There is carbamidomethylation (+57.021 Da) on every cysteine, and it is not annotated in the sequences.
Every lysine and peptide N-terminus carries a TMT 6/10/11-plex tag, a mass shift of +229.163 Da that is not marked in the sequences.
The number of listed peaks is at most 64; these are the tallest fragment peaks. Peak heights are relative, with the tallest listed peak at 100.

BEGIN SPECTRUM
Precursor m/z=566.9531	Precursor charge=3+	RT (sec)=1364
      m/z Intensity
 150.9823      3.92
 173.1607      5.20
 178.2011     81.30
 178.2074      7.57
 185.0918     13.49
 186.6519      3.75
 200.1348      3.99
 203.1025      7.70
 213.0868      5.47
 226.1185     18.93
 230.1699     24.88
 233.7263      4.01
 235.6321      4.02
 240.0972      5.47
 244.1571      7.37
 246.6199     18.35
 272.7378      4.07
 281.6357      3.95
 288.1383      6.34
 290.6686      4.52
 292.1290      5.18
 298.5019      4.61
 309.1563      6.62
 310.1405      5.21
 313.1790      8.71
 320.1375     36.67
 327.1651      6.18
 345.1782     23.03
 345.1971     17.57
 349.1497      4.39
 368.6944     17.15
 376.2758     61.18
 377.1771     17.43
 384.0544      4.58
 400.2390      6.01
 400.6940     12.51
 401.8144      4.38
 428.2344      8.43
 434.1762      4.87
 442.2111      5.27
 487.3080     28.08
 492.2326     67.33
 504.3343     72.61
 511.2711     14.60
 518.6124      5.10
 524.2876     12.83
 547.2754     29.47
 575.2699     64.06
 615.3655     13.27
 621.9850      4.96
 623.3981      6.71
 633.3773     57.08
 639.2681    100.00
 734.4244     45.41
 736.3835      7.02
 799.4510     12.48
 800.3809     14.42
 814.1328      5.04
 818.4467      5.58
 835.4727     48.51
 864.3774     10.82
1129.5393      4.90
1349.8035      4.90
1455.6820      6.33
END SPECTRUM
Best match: DM[+15.9949]M[+15.9949]PQTTEQK
Conf.: 99%
Mods: oxidation on M2 and oxidation on M3; Formula: C64[13C]8H121N15[15N]2O25S2; Theoretical neutral mass: 1697.8370 Da; Intensity explained: 62%; Bonds covered: 8 of 9; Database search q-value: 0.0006; Protein match: Synergin gamma (Synrg, Q5SV85); Location: 961-970; Organism: Mus musculus; Measured neutral mass: 1697.837 Da; Residues the ladder does not order: P4-Q5
Interpreted peaks:
TT-18 internal	185.09
TT internal	203.10
PQ internal	226.12
cleaved tag	230.17
y(2)-17^2	244.16
PQT-18 internal	309.16
PQT internal	327.17
b(1)	345.20
y(1)	376.28
b(2)-64	428.23
y(2)-17	487.31
b(2)	492.23
y(2)	504.33
b(3)-64	575.27
y(3)-18	615.37
y(3)	633.38
b(3)	639.27
y(4)	734.42
b(5)-64	800.38
y(5)-17	818.45
y(5)	835.47
b(5)	864.38

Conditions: The analysed material came from Mus musculus. Recorded for this sample: run type: fraction series; material: liver; genotype: Hlcs floxed; time: 24 h fasted; tmt mix: eGFP-injected control and iCre-injected Hlcs liver knockout; fraction: 9. The proteins underwent trypsin digestion. MS2 spectra: HCD, acquired on Orbitrap Fusion Lumos.